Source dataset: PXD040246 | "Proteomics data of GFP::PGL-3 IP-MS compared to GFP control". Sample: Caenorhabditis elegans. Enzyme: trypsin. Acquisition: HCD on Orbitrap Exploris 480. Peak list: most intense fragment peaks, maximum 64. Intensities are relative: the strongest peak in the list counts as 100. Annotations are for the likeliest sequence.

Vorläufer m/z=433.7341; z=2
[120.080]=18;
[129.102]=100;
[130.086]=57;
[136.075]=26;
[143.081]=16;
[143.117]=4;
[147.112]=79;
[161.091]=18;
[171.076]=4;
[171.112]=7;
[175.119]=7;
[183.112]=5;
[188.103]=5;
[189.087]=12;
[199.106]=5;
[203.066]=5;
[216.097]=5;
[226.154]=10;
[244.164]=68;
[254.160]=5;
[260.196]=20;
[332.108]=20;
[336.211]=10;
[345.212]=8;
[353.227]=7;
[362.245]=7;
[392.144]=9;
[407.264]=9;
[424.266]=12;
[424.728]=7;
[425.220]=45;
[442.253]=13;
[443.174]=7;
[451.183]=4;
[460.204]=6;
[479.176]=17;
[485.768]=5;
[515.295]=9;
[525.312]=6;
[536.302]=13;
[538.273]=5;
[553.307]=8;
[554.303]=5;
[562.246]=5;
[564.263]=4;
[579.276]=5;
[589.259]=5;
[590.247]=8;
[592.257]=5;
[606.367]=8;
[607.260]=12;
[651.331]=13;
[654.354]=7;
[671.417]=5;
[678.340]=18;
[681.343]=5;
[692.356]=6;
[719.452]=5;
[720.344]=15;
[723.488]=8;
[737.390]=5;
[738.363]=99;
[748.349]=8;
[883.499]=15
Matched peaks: 147.112 (y1 +K) | 260.196 (y2 +L) | 407.264 (y3 +F) | 536.302 (y4 +E) | 651.331 (y5 +D) | 738.363 (y6 +S) | 460.204 (b4) | 129.102 (y1-H2O) | 130.086 (y1-NH3) | 199.106 (b2-NH3) | 443.174 (b4-NH3) | 589.259 (b5-H2O) | 590.247 (b5-NH3) | 424.728 (p-H2O++) | 425.220 (p-NH3++) | 203.066 (internal SD) | 332.108 (internal SDE) | 392.144 (internal DEF) | 479.176 (internal SDEF) | 120.080 (Imm-F)
Candidates, best first:
#1 KSDEFLK	0.99
PTMs: none
Chemical formula: C39H63N9O13
Monoisotopic mass: 865.4545 Da
Error: -1.0 ppm
Explained intensity: 56%
Source protein: Spindle-defective protein 5 (spd-5, P91349)
Residues: 845-851
Species: Caenorhabditis elegans
Stretches of unproven order: none